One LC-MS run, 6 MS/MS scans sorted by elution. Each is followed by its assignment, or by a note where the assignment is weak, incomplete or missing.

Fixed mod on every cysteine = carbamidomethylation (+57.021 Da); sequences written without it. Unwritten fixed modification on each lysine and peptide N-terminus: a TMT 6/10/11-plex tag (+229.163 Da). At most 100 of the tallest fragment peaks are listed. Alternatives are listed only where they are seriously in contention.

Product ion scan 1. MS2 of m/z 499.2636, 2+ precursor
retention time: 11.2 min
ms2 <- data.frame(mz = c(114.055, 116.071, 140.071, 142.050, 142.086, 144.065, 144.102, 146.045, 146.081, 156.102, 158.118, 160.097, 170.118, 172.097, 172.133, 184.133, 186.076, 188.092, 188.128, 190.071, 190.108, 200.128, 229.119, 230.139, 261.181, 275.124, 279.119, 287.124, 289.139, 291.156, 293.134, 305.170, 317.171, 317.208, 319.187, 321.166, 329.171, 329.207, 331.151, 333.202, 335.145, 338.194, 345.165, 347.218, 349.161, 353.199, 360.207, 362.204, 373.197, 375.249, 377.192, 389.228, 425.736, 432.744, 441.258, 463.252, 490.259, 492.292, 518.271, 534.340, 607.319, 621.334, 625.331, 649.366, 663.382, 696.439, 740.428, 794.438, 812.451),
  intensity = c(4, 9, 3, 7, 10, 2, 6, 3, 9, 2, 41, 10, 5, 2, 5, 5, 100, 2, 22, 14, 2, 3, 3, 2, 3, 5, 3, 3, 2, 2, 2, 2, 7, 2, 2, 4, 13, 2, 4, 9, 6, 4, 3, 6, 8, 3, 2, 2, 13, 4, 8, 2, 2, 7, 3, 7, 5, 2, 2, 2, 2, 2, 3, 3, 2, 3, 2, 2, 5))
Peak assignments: none
Top candidate: not identified

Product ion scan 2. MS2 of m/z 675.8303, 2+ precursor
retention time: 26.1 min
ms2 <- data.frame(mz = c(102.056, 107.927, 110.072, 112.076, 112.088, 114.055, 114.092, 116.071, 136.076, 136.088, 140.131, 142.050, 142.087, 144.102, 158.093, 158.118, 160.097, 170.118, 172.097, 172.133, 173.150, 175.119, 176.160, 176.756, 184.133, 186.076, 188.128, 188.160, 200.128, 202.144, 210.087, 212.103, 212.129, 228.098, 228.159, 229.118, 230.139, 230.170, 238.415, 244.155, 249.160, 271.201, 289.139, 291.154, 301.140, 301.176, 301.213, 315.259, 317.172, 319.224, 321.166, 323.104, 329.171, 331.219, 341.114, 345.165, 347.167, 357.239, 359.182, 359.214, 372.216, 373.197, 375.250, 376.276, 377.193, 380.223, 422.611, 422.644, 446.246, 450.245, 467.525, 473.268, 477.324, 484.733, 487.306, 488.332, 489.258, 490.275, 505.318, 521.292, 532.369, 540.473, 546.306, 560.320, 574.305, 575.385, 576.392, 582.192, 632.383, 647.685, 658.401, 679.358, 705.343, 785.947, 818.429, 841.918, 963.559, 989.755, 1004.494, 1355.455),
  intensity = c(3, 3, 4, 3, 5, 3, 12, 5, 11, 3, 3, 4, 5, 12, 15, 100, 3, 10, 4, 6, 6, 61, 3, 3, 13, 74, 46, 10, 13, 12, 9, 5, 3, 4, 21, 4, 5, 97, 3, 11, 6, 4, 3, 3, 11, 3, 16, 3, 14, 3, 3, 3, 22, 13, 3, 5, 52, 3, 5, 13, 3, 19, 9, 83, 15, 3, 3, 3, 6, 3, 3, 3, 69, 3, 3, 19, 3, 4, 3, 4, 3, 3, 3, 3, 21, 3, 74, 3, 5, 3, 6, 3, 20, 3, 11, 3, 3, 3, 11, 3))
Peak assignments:
m/z 102.056: immonium E
m/z 112.088: immonium R-NH3
m/z 158.093: y1-NH3
m/z 175.119: y1
m/z 230.170: intact tag
m/z 331.219: a1
m/z 347.167: y3
m/z 359.214: b1
m/z 446.246: b2
m/z 546.306: a3
m/z 574.305: b3
m/z 705.343: b4
m/z 818.429: b5
m/z 1004.494: b7
Top candidate: ESQMLADGDR
Certainty: likely

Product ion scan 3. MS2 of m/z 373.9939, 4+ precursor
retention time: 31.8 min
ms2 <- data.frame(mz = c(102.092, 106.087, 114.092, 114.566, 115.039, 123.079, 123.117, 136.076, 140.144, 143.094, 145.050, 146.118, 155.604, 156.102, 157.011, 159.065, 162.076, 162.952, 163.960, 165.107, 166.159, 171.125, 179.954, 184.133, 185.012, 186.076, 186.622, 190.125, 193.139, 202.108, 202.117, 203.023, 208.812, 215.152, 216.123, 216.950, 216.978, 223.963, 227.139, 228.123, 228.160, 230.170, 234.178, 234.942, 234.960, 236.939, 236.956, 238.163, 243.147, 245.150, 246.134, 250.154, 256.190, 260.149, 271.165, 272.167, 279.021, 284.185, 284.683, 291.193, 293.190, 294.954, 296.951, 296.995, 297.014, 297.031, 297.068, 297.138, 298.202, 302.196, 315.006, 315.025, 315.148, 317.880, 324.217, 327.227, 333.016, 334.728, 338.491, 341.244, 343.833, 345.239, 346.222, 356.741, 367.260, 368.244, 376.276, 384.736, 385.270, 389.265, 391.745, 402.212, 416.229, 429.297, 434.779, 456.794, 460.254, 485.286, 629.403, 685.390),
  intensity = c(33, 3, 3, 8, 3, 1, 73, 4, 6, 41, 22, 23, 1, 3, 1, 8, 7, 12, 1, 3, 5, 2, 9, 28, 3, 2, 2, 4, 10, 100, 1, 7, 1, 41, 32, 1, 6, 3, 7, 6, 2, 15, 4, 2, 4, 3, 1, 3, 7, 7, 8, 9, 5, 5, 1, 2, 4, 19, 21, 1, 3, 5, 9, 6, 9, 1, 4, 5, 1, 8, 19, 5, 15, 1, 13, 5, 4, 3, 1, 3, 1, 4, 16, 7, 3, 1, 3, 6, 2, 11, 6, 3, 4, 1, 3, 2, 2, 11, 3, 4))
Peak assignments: none
Top candidate: none found

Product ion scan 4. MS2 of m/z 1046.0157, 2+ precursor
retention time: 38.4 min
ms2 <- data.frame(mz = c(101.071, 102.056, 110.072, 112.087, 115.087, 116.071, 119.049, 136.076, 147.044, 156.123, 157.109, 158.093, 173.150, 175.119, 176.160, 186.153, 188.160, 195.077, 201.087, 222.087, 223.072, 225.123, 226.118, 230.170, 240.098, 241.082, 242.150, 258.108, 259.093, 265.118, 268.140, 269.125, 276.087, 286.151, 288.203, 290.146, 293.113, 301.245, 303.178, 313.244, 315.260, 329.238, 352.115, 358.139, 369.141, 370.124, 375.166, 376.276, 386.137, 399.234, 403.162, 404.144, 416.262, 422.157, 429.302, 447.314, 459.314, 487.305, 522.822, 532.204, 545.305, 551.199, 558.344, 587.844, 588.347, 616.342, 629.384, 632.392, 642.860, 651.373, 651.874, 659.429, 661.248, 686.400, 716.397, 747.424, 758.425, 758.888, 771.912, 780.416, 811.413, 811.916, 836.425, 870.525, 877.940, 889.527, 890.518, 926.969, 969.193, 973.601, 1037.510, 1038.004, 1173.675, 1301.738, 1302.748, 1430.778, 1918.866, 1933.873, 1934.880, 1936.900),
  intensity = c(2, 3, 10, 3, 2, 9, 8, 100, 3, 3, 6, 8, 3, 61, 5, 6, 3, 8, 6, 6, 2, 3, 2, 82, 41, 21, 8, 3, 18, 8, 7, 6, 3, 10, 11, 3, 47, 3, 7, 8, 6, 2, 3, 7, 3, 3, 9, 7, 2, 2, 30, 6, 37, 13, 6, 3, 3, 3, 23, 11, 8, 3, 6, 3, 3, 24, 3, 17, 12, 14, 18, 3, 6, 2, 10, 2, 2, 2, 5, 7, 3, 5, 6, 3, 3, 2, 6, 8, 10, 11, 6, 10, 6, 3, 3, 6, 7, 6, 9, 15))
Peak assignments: none
Top candidate: unidentified

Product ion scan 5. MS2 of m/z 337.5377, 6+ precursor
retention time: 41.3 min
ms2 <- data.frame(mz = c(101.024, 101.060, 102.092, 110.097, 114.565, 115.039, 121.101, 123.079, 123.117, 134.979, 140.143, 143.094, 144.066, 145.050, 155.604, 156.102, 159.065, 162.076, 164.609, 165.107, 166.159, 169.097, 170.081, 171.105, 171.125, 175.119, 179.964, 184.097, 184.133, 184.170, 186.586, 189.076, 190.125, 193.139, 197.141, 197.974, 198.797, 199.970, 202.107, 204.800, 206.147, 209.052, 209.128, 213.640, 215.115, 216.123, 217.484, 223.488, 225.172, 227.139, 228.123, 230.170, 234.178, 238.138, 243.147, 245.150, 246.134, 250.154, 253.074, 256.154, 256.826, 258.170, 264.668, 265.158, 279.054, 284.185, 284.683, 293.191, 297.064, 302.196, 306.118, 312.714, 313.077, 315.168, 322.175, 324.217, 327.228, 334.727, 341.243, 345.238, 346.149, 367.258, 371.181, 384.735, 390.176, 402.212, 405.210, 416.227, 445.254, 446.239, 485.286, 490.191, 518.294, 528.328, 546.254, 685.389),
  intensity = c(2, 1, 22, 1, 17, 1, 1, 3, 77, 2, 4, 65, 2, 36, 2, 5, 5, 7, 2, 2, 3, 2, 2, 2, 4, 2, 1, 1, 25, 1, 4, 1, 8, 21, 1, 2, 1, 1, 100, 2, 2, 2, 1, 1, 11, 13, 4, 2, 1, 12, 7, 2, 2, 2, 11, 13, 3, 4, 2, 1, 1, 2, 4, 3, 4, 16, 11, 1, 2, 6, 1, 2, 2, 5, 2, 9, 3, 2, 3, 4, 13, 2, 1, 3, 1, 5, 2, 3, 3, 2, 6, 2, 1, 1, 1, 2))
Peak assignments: none
Top candidate: unknown

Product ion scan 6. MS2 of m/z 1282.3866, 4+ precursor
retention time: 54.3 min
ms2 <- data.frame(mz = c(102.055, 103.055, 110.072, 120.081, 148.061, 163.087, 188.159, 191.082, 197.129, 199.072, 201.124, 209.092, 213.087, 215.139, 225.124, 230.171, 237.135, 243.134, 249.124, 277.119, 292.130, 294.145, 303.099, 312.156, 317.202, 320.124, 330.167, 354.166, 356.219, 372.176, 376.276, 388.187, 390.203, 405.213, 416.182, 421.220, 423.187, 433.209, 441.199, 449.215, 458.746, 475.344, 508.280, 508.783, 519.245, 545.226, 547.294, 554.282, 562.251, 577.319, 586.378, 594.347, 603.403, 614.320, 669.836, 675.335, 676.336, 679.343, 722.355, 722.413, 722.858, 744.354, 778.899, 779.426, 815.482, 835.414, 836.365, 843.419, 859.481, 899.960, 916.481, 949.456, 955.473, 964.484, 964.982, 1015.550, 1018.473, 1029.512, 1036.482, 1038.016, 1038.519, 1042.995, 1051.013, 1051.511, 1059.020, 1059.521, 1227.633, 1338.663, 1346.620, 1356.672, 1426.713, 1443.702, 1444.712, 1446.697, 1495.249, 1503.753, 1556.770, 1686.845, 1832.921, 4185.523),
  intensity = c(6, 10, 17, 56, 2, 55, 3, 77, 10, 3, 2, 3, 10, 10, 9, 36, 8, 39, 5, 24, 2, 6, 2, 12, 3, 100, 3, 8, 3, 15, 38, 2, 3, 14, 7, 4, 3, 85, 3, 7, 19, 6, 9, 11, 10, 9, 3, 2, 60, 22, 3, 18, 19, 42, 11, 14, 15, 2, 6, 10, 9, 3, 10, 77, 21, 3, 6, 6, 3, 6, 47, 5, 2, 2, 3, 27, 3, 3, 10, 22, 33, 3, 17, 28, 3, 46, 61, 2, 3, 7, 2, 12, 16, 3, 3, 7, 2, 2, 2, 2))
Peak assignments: none
Top candidate: no peptide assigned

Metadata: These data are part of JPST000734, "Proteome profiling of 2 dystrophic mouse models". The material is from Mus musculus. Muscle cryosections lysed in SDS, filter-aided digestion with trypsin, TMT10plex labelling, IPG-IEF pH 3.7-4.9 peptide fractionation; nanoLC C18 with DMSO/formic acid gradient, Q Exactive data-dependent top-5 HCD. Sample details: strain: C57BL/6 background; material: tibialis anterior muscle; health: mixed: healthy and Duchenne muscular dystrophy models; multiplexed genotypes: wild type, mdx, mdx52 (3 mice each); fraction: IEF fraction 15. Digest: trypsin. The instrument in this experiment was Q Exactive; ions were fragmented by HCD.